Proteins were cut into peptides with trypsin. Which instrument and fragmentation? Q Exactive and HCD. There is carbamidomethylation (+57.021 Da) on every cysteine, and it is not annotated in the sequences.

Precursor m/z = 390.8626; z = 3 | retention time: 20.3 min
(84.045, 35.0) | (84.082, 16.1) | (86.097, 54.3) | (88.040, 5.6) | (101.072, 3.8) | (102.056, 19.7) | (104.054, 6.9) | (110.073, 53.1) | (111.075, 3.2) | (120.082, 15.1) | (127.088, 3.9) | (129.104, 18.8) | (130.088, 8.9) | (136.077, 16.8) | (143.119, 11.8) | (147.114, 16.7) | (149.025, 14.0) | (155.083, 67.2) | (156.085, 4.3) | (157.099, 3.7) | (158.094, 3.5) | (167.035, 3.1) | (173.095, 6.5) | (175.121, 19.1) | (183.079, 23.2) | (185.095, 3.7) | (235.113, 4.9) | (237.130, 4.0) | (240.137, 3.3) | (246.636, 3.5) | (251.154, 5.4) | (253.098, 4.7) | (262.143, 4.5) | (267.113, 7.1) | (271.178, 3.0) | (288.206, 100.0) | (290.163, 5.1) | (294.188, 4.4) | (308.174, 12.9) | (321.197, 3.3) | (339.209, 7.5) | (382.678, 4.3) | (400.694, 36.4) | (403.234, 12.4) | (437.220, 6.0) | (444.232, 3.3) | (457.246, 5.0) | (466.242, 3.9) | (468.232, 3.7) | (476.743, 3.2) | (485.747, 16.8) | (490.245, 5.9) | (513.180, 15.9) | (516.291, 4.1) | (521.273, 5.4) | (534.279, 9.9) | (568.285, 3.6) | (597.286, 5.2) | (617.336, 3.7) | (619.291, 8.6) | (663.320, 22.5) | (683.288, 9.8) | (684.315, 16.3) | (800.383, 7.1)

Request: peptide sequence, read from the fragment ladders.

The precursor ion (m/z 390.8626, charge 3+) has a neutral mass of 1169.566 Da.

Beginning at water plus a proton (19.018), read the y ions from the C-terminus:
y1 175.121: +156.103 = R
y2 288.206: +113.085 = L/I
y3 403.234: +115.028 = D
y4 534.279: +131.045 = M
y5 663.320: +129.041 = E
y6 800.383: +137.063 = H
Going from the last y ion to the whole peptide (MH+): 370.19 = a gap, left open

Sequence with mass gaps: <gap 370.19>HEMDLR. L = Leu or Ile.

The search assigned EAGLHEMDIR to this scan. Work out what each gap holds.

Gap 370.19 -> EAGL (370.185)
The whole peptide comes to 1169.550 Da, against 1169.566 measured.

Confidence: almost certain
Assignments: [(84.05, "imm E-H2O"), (86.10, "imm L/I"), (88.04, "imm D"), (102.06, "a1"), (104.05, "imm M"), (110.07, "imm H"), (111.08, "imm H M+1"), (158.09, "y1-NH3"), (173.10, "a2"), (175.12, "y1"), (183.08, "b2-H2O"), (251.15, "internal-LH"), (267.11, "internal-HE"), (271.18, "y2-NH3"), (288.21, "y2"), (308.17, "internal-GLH"), (400.69, "y6 2+"), (403.23, "y3"), (437.22, "internal-GLHE"), (476.74, "y8-H2O 2+"), (485.75, "y8 2+"), (490.25, "b5-H2O"), (513.18, "internal-HEMD"), (534.28, "y4"), (619.29, "b6-H2O"), (663.32, "y5"), (800.38, "y6")]